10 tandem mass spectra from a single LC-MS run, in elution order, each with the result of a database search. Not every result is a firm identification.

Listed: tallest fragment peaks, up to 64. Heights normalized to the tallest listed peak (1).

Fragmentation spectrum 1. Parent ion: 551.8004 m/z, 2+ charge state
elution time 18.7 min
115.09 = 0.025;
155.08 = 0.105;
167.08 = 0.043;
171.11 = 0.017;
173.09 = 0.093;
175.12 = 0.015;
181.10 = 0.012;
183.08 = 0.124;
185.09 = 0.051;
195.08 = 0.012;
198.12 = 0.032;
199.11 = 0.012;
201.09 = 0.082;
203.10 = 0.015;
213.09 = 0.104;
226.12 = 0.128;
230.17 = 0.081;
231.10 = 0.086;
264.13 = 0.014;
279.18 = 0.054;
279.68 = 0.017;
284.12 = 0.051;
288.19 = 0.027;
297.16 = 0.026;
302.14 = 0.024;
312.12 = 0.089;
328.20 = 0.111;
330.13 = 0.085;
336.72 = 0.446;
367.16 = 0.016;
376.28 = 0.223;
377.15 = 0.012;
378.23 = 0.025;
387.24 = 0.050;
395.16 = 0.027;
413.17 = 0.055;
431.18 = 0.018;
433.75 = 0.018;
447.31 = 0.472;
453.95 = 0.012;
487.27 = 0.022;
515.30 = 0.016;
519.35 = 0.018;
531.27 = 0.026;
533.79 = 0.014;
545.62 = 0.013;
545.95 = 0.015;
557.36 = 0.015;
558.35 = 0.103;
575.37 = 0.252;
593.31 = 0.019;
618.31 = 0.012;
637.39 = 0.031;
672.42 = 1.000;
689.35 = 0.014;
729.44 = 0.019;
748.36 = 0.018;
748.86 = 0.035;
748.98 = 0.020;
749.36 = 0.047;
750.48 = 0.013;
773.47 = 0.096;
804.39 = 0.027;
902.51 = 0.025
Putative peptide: EAETPQAK[TMT6plex]
ID confidence: very strong
Elemental formula: C44[13C]4H80N11[15N]O17; Mass error: -0.6 ppm; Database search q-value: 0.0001; Source protein: Nucleolar and coiled-body phosphoprotein 1 (NOLC1, Q14978); Precursor neutral mass: 1101.586 Da
Interpreted peaks:
376.28	y_1 +K[TMT6plex]
447.31	y_2 +A
575.37	y_3 +Q
672.42	y_4 +P
336.72	y_4^2+
773.47	y_5 +T
387.24	y_5^2+
902.51	y_6 +E
201.09	b_2 +EA
330.13	b_3 +E
431.18	b_4 +T
557.36	y_3-H2O
558.35	y_3-NH3
328.20	y_4-NH3^2+
378.23	y_5-H2O^2+
183.08	b_2-H2O
312.12	b_3-H2O
413.17	b_4-H2O
173.09	a_2
302.14	a_3
171.11	internal TP-CO
181.10	internal TP-H2O
198.12	internal PQ-CO
199.11	internal TP
203.10	internal ET-CO
213.09	internal ET-H2O
226.12	internal PQ
231.10	internal ET
297.16	internal PQA
230.17	cleaved tag

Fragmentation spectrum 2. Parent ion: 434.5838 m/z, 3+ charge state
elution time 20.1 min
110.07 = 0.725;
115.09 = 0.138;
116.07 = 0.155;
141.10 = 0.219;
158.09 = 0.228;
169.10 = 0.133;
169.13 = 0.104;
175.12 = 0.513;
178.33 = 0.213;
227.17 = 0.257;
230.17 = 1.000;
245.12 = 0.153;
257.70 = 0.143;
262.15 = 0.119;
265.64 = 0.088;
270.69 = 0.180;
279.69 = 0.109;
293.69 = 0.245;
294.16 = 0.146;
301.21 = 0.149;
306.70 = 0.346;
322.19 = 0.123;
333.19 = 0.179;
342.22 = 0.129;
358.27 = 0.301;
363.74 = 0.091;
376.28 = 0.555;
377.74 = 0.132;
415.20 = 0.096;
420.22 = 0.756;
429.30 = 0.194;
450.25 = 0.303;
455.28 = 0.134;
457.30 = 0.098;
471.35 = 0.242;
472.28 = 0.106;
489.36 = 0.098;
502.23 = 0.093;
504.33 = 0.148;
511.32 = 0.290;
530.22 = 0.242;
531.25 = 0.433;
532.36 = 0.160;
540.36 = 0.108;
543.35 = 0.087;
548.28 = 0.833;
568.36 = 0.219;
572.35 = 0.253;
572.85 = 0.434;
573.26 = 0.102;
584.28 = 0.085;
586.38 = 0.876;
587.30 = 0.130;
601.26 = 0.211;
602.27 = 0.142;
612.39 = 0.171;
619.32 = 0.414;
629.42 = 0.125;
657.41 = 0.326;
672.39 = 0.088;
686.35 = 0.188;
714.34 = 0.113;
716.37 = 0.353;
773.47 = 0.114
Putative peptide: [TMT6plex]-KLDPAQSASR
ID confidence: moderate
Runners-up: K[TMT6plex]LDPAQSASR - very weak
Source protein: Spectrin alpha chain, non-erythrocytic 1 (SPTAN1, Q13813); Precursor neutral mass: 1300.730 Da
Interpreted peaks for the first candidate:
175.12	y_1 +R
262.15	y_2 +S
333.19	y_3 +A
420.22	y_4 +S
548.28	y_5 +Q
619.32	y_6 +A
716.37	y_7 +P
358.27	b_1 +[TMT6plex]-K
471.35	b_2 +L
586.38	b_3 +D
293.69	b_3^2+
342.22	b_4^2+ +P
377.74	b_5^2+ +A
158.09	y_1-NH3
245.12	y_2-NH3
531.25	y_5-NH3
265.64	y_5-H2O^2+
227.17	b_2-H2O^2+
568.36	b_3-H2O
141.10	internal PA-CO
169.10	internal PA
230.17	cleaved tag

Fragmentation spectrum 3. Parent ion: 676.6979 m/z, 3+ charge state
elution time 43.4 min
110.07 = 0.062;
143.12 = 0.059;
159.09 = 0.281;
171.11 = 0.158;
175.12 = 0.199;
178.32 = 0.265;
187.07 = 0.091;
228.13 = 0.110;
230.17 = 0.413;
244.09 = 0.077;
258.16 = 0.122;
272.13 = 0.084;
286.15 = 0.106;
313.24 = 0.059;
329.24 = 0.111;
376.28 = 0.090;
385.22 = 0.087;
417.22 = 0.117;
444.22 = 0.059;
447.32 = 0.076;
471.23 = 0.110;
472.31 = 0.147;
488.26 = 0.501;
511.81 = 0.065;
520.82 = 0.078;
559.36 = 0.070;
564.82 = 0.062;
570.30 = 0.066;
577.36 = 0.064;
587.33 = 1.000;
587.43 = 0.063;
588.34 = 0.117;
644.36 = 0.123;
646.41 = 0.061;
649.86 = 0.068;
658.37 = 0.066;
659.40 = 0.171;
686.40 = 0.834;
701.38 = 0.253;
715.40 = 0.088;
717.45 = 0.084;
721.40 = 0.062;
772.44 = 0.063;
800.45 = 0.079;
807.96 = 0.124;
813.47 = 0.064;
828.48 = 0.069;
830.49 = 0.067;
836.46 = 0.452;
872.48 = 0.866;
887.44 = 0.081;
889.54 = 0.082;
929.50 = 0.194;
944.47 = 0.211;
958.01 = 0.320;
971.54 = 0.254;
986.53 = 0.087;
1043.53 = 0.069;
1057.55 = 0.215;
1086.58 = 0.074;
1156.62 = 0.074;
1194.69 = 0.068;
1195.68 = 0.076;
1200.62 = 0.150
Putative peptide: LGGEGGK[TMT6plex]GGDVWVVAQNR
ID confidence: very strong
Elemental formula: C85[13C]4H143N26[15N]O27; Mass error: -1.6 ppm; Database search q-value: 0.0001; Source protein: GTP-binding protein 10 (GTPBP10, A4D1E9); Precursor neutral mass: 2027.072 Da
Interpreted peaks:
175.12	y_1 +R
417.22	y_3 +QN
488.26	y_4 +A
587.33	y_5 +V
686.40	y_6 +V
872.48	y_7 +W
971.54	y_8 +V
1086.58	y_9 +D
1200.62	y_11 +GG
807.96	y_13^2+ +GK[TMT6plex]
836.46	y_14^2+ +G
929.50	y_16^2+ +GE
958.01	y_17^2+ +G
171.11	b_2 +LG
228.13	b_3 +G
828.48	b_7
1057.55	b_10 +GGD
1156.62	b_11 +V
721.40	b_13^2+ +WV
272.13	y_2-NH3
471.23	y_4-NH3
570.30	y_5-NH3
143.12	a_2
187.07	internal GE
244.09	internal GGE
258.16	internal VW-CO
286.15	internal VW
385.22	internal VWV
472.31	internal GGK[TMT6plex]
159.09	imm. W
230.17	cleaved tag

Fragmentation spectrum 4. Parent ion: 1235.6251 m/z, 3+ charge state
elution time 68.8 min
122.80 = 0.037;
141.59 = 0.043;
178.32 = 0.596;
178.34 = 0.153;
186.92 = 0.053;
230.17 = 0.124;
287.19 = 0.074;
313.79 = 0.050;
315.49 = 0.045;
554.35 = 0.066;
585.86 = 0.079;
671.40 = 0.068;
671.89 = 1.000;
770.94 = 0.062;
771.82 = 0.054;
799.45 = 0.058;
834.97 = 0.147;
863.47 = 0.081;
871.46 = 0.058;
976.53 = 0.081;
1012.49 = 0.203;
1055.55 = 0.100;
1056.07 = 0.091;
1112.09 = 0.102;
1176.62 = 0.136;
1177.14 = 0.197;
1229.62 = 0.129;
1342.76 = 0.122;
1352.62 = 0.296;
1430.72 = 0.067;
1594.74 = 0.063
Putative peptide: [TMT6plex]-GPGITGTK[TMT6plex]GDPTGAGPEASLEPGADSVSMQAFSR isolated at M+1
ID confidence: strong
Elemental formula: C152[13C]8H257N41[15N]2O55S; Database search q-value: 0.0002; Source protein: RNA-binding protein 10 (RBM10, P98175); Precursor neutral mass: 3703.853 Da (M+1 peak)
Interpreted peaks:
1012.49	y_9
1352.62	y_13
1594.74	y_15 +LE
287.19	b_1 +[TMT6plex]-G
554.35	b_4 +PGI
585.86	b_8^2+
1342.76	b_10 +GD
671.89	b_10^2+
770.94	b_12^2+ +PT
799.45	b_13^2+ +G
834.97	b_14^2+ +A
863.47	b_15^2+ +G
976.53	b_17^2+ +PE
1055.55	b_19^2+ +AS
1112.09	b_20^2+ +L
1176.62	b_21^2+ +E
1430.72	b_27-H2O^2+
1229.62	precursor-NH3^3+
230.17	cleaved tag

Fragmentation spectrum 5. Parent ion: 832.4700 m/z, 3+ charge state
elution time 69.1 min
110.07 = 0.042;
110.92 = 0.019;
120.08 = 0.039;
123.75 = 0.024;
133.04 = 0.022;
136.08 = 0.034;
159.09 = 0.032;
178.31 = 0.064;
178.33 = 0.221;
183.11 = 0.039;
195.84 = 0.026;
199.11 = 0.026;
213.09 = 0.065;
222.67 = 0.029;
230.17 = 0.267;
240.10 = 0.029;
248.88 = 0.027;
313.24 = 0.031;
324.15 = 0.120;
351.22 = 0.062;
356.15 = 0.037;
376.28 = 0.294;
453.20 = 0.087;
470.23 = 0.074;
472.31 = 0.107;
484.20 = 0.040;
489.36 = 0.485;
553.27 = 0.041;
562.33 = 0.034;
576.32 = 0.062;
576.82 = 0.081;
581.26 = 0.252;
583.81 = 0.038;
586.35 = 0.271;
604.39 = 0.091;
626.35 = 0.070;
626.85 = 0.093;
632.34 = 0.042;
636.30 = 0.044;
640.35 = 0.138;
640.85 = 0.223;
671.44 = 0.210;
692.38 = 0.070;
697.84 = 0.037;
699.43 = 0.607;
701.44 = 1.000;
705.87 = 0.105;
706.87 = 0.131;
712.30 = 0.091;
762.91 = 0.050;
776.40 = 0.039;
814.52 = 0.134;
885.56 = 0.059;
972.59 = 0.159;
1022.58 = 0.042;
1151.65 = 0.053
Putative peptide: NK[TMT6plex]NLPPEEQMISALPDIK[TMT6plex]
ID confidence: very strong
Elemental formula: C105[13C]8H189N25[15N]2O33S; Mass error: +0.4 ppm; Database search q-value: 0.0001; Source protein: Protein phosphatase 1G (PPM1G, O15355); Precursor neutral mass: 2494.388 Da
Interpreted peaks:
376.28	y_1 +K[TMT6plex]
489.36	y_2 +I
604.39	y_3 +D
701.44	y_4 +P
351.22	y_4^2+
814.52	y_5 +L
885.56	y_6 +A
972.59	y_7 +S
472.31	b_2 +NK[TMT6plex]
586.35	b_3 +N
699.43	b_4 +L
1022.58	b_7 +PPE
576.32	b_8^2+ +E
640.35	b_9^2+ +Q
705.87	b_10^2+ +M
671.44	a_4
213.09	internal PD
324.15	internal PPE
356.15	internal PEE
453.20	internal PPEE
484.20	internal PEEQ
581.26	internal PPEEQ
712.30	internal PPEEQM
230.17	cleaved tag
576.82	b_8^2+ 13C

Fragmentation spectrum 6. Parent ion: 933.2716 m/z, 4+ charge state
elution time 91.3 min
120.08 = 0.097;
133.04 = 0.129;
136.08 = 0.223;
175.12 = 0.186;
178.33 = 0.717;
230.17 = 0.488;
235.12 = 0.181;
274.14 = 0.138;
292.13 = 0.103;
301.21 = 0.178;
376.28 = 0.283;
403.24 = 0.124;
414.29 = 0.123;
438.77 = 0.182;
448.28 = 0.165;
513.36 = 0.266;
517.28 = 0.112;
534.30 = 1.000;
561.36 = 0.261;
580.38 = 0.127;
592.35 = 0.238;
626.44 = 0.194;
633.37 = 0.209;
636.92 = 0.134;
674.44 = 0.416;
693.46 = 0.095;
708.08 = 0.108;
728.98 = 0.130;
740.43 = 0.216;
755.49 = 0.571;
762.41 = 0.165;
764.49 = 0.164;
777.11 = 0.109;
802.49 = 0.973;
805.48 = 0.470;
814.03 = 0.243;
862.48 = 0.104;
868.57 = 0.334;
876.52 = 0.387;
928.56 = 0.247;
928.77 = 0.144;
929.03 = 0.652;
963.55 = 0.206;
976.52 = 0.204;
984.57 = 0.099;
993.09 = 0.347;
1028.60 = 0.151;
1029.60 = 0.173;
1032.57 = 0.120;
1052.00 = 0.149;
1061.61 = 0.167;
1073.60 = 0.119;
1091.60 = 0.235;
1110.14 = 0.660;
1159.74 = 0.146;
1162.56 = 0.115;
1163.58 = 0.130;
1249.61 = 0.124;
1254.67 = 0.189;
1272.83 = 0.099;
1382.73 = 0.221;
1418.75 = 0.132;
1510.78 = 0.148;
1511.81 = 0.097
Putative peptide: [TMT6plex]-AFLLMASQYQQPHENDVAALLK[TMT6plex]PISEK[TMT6plex] isolated at M+1
ID confidence: very strong
Elemental formula: C161[13C]12H277N38[15N]3O47S; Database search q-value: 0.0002; Source protein: Adenylyl cyclase-associated protein 2 (CAP2, P40123); Precursor neutral mass: 3729.057 Da (M+1 peak)
Interpreted peaks:
376.28	y_1 +K[TMT6plex]
592.35	y_3 +SE
802.49	y_5 +PI
1159.74	y_6 +K[TMT6plex]
580.38	y_6^2+
1272.83	y_7 +L
636.92	y_7^2+
693.46	y_8^2+ +L
728.98	y_9^2+ +A
764.49	y_10^2+ +A
814.03	y_11^2+ +V
928.56	y_13^2+ +ND
993.09	y_14^2+ +E
1061.61	y_15^2+ +H
708.08	y_15^3+
1110.14	y_16^2+ +P
740.43	y_16^3+
301.21	b_1 +[TMT6plex]-A
448.28	b_2 +F
561.36	b_3 +L
674.44	b_4 +L
805.48	b_5 +M
876.52	b_6 +A
963.55	b_7 +S
1091.60	b_8 +Q
1254.67	b_9 +Y
1382.73	b_10 +Q
1510.78	b_11 +Q
1052.00	b_16^2+
976.52	b_22^3+
755.49	y_10-H2O^2+
984.57	y_14-NH3^2+
1418.75	y_21-NH3^2+
1073.60	b_8-H2O
1163.58	b_19-H2O^2+
928.77	precursor-NH3^4+
235.12	internal PH
292.13	internal QY
120.08	imm. F
136.08	imm. Y
230.17	cleaved tag
929.03	precursor-NH3^4+ 13C

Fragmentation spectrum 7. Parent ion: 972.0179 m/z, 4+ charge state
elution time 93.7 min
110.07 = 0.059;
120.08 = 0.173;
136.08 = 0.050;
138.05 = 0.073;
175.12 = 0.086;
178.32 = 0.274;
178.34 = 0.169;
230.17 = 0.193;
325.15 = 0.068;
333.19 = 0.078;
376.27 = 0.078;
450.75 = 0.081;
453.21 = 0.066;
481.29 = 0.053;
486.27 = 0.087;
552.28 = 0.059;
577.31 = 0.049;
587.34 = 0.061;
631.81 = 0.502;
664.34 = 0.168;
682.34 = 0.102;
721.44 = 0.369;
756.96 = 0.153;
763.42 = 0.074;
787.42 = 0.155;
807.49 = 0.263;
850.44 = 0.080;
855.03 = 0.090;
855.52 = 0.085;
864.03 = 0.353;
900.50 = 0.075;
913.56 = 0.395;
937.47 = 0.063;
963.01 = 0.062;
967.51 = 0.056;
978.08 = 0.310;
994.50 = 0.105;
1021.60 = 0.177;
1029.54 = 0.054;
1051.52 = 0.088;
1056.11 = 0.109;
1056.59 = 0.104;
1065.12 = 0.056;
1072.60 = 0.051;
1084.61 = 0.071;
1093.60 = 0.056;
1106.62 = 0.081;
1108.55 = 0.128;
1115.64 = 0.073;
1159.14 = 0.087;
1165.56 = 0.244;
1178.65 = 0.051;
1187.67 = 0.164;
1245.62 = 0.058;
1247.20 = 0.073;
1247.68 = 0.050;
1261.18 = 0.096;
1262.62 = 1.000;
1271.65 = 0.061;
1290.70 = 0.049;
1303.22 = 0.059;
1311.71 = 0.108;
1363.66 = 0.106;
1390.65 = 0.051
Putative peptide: [TMT6plex]-SGNVAELALK[TMT6plex]ATLVESSTSGFTPGGGGSSVSMIASR isolated at M+1
ID confidence: very strong
Elemental formula: C160[13C]8H281N43[15N]2O57S; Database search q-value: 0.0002; Source protein: Nuclear autoantigenic sperm protein (NASP, P49321); Precursor neutral mass: 3884.042 Da (M+1 peak)
Interpreted peaks:
175.12	y_1 +R
333.19	y_3 +AS
577.31	y_5 +MI
664.34	y_6 +S
763.42	y_7 +V
850.44	y_8 +S
937.47	y_9 +S
994.50	y_10 +G
1051.52	y_11 +G
1108.55	y_12 +G
1165.56	y_13 +G
1262.62	y_14 +P
631.81	y_14^2+
1363.66	y_15 +T
682.34	y_15^2+
587.34	b_4
787.42	b_6 +AE
900.50	b_7 +L
1084.61	b_9 +AL
721.44	b_10^2+ +K[TMT6plex]
756.96	b_11^2+ +A
807.49	b_12^2+ +T
864.03	b_13^2+ +L
913.56	b_14^2+ +V
978.08	b_15^2+ +E
1021.60	b_16^2+ +S
1065.12	b_17^2+ +S
1115.64	b_18^2+ +T
1159.14	b_19^2+ +S
1187.67	b_20^2+ +G
855.03	b_13-H2O^2+
855.52	b_13-NH3^2+
1056.11	b_17-H2O^2+
1056.59	b_17-NH3^2+
1178.65	b_20-H2O^2+
1303.22	b_22-NH3^2+
967.51	precursor-NH3^4+
120.08	imm. F
230.17	cleaved tag

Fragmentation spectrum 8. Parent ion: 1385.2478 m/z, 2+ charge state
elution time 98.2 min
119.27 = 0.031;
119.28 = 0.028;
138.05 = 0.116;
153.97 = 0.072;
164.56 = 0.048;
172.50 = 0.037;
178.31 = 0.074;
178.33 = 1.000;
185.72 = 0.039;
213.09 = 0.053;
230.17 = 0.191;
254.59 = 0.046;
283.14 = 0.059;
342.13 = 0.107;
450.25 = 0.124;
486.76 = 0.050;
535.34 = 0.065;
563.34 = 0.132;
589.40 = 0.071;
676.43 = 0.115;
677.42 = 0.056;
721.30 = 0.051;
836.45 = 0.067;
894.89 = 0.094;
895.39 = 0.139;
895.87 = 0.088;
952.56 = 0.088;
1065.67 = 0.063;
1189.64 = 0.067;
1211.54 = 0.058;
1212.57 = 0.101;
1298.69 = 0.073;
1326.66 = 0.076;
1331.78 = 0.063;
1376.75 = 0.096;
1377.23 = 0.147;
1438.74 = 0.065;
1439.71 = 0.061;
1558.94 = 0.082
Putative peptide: [TMT6plex]-YGIIC[Carbamidomethyl]MEDLIHEIYTVGK[TMT6plex]R isolated at M+1
ID confidence: strong
Elemental formula: C119[13C]8H204N28[15N]2O34S2; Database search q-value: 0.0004; Source protein: Large ribosomal subunit protein uL30 (RPL7, P18124); Precursor neutral mass: 2768.481 Da (M+1 peak)
Interpreted peaks:
589.40	y_3 +GK[TMT6plex]R
952.56	y_6 +YTV
1065.67	y_7 +I
1331.78	y_9 +HE
450.25	b_2 +[TMT6plex]-YG
563.34	b_3 +I
676.43	b_4 +I
836.45	b_5 +C[Carbamidomethyl]
535.34	a_3
230.17	cleaved tag

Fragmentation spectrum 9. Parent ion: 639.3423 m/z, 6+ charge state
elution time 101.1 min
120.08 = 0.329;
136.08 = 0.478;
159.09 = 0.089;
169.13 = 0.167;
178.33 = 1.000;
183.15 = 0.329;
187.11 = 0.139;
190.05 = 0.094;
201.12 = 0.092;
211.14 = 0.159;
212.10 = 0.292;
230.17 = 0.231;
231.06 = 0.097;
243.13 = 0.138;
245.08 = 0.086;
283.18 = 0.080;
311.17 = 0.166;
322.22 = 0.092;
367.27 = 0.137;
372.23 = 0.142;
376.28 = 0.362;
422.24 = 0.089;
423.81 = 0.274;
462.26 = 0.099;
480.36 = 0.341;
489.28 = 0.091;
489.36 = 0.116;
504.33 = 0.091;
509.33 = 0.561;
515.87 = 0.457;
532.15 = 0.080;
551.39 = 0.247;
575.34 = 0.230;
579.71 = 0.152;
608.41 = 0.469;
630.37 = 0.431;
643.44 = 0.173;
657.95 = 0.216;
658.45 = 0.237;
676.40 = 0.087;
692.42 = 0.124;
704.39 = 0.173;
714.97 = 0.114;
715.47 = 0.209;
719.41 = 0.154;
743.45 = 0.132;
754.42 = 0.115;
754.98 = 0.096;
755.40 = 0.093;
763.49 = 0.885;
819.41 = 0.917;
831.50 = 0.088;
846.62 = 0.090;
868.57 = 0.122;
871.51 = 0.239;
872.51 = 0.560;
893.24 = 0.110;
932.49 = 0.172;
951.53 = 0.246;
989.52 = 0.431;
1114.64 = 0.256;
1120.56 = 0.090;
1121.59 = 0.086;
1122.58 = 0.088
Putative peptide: [TMT6plex]-TMLEDLGM[Oxidation]DDEGDDDPVPLPNVNAAILK[TMT6plex]K[TMT6plex] isolated at M+2
ID confidence: moderate
Runners-up: [TMT6plex]-TMLEDLGMDDEGDDDP[Oxidation]VPLPNVNAAILK[TMT6plex]K[TMT6plex] isolated at M+2 - very weak
Source protein: S-phase kinase-associated protein 1 (SKP1, P63208); Precursor neutral mass: 3830.010 Da (M+2 peak)
Interpreted peaks for the first candidate:
376.28	y_1 +K[TMT6plex]
367.27	y_2^2+ +K[TMT6plex]
846.62	y_3 +L
423.81	y_3^2+
480.36	y_4^2+ +I
515.87	y_5^2+ +A
551.39	y_6^2+ +A
608.41	y_7^2+ +N
657.95	y_8^2+ +V
714.97	y_9^2+ +N
763.49	y_10^2+ +P
509.33	y_10^3+
868.57	y_12^2+ +PL
462.26	b_2 +[TMT6plex]-TM
575.34	b_3 +L
704.39	b_4 +E
819.41	b_5 +D
932.49	b_6 +L
989.52	b_7 +G
754.98	y_10-NH3^2+
183.15	internal PL-CO
211.14	internal PL
212.10	internal PN
231.06	internal DD
243.13	internal LE
245.08	internal ED
311.17	internal PNV
422.24	internal PLPN
230.17	cleaved tag
658.45	y_8^2+ 13C
715.47	y_9^2+ 13C

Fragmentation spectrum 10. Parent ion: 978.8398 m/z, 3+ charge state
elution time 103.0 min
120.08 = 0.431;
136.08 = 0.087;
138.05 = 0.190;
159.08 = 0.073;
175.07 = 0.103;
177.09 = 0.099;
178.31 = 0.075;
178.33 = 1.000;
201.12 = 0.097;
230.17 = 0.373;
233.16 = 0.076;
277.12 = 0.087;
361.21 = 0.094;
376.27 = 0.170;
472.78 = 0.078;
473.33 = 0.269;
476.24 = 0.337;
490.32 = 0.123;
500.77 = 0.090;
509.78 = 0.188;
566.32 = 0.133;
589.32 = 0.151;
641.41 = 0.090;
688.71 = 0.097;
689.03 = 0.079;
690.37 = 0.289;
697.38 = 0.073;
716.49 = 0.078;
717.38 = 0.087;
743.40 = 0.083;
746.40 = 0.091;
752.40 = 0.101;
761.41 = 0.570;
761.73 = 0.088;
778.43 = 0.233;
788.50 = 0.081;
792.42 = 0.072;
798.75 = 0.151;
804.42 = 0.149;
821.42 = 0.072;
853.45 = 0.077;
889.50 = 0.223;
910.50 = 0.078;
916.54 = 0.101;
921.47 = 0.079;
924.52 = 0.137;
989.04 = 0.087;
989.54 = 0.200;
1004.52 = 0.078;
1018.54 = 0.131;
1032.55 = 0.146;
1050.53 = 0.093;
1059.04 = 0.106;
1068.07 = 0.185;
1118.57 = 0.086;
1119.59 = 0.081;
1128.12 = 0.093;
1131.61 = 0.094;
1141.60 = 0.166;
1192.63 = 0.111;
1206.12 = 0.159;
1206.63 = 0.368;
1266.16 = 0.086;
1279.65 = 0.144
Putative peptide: MDLTAK[TMT6plex]ELTEEK[TMT6plex]ESAFEFLSSA
ID confidence: very strong
Elemental formula: C124[13C]8H210N26[15N]2O44S; Mass error: -0.3 ppm; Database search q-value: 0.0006; Source protein: Malate dehydrogenase, cytoplasmic (MDH1, P40925); Precursor neutral mass: 2933.498 Da
Interpreted peaks:
177.09	y_2 +SA
889.50	b_6
1018.54	b_7 +E
509.78	b_7^2+
1131.61	b_8 +L
566.32	b_8^2+
924.52	b_12^2+
989.04	b_13^2+ +E
1032.55	b_14^2+ +S
1068.07	b_15^2+ +A
1141.60	b_16^2+ +F
1206.12	b_17^2+ +E
1279.65	b_18^2+ +F
159.08	y_2-H2O
500.77	b_7-H2O^2+
120.08	imm. F
230.17	cleaved tag
1206.63	b_17^2+ 13C

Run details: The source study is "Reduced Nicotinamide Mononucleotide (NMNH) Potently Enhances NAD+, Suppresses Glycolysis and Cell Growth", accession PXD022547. The specimen is from Homo sapiens. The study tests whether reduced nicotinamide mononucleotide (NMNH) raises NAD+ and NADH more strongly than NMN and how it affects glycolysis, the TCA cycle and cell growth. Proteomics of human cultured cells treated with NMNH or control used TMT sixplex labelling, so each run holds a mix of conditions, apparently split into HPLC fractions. Sample conditions: material: cultured cells. Digestion enzyme: trypsin. Instrument = Orbitrap Fusion Lumos; fragmentation = HCD.